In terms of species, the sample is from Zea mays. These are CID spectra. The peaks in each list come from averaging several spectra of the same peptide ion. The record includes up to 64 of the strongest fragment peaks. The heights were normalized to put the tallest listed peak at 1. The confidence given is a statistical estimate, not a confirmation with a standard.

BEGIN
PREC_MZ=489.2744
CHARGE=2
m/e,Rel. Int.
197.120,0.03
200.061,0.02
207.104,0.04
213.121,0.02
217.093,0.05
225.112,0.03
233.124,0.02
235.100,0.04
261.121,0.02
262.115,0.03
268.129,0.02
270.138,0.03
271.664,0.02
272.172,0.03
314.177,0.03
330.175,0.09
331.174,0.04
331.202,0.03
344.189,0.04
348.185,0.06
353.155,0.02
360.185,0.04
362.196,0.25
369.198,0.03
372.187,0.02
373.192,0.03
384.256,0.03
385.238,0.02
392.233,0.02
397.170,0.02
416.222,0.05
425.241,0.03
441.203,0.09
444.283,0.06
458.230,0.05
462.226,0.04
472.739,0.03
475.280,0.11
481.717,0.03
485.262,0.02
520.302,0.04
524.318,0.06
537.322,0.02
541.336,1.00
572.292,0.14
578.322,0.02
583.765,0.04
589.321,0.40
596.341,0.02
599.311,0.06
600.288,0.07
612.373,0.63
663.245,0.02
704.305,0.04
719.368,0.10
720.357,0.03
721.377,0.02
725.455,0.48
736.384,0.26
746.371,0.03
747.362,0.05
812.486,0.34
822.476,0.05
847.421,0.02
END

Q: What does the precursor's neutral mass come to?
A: 976.534 Da, found by subtracting 1.00728 from the m/z and multiplying the difference by 2.

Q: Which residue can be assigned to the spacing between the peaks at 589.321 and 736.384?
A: The match is phenylalanine (F): gap 147.063, residue mass 147.068.

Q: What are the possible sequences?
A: QIFNISGAK (99%)

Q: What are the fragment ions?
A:
344.189: y4-H2O
360.185: y7-NH3(2+)
362.196: y4
372.187: b3-NH3
425.241: y8(2+)
462.226: int. FNIS
475.280: y5
572.292: y6-NH3
589.321: y6
599.311: b5-NH3
719.368: y7-NH3
736.384: y7

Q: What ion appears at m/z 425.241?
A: m/z 425.241 corresponds to y8(2+), i.e. the last 8 residues (IFNISGAK), charge 2+.

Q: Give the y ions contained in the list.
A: y4, y5, y6, y7 and y8.